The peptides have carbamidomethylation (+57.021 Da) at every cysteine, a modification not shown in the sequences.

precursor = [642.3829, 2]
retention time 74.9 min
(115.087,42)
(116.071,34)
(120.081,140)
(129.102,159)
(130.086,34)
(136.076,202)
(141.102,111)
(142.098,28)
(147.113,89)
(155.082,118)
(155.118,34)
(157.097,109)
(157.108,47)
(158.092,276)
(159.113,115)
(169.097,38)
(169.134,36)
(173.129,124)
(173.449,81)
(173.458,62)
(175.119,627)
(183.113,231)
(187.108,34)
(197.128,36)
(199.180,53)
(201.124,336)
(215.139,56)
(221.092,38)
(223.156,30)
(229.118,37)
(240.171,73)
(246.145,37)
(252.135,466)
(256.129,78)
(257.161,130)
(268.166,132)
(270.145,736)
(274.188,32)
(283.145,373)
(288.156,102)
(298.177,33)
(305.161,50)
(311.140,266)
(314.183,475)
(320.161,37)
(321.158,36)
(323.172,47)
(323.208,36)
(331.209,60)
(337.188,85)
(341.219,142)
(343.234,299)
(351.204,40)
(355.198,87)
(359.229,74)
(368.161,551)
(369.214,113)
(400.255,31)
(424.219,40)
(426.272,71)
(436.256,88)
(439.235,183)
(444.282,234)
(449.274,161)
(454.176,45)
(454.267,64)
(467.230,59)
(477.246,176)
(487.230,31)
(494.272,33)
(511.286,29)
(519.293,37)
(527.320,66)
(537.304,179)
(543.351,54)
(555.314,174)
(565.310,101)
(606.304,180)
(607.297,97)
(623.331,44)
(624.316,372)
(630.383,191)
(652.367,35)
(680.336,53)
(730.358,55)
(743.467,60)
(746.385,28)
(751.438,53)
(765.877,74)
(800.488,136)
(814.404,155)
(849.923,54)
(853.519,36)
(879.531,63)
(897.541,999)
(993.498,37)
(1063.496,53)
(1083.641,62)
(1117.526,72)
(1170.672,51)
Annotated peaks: 147.113 is y1 +K, 343.234 is y3 +PV, 444.282 is y4 +T, 543.351 is y5 +V, 630.383 is y6 +S, 743.467 is y7 +I, 800.488 is y8 +G, 897.541 is y9 +P, 449.274 is y9++, 1083.641 is y11 +SV, 1170.672 is y12 +S, 201.124 is b2 +IS, 288.156 is b3 +S, 129.102 is y1-H2O, 130.086 is y1-NH3, 426.272 is y4-H2O, 879.531 is y9-H2O, 183.113 is b2-H2O, 270.145 is b3-H2O, 369.214 is b4-H2O, 173.129 is a2, 268.166 is internal PGI, 298.177 is internal VTP, 355.198 is internal PGIS, 454.267 is internal PGISV, 555.314 is internal PGISVT
Best hit: ISSVPGISVTPVK
How sure: high
PTMs: none; Precursor mass error: +1.2 ppm; Intensity explained: 38%; Source protein: OmpA family protein (HMPREF0397_0908, D5RCH3); Residues: 84-96; Precursor neutral mass: 1282.751 Da

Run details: Species sampled: Fusobacterium nucleatum subsp. nucleatum ATCC 23726. Recorded for this sample: strain: ATCC 23726; material: cells; genome: NZ_CP028109.1. Digestion: trypsin. Fragmentation: HCD; instrument: Orbitrap Fusion.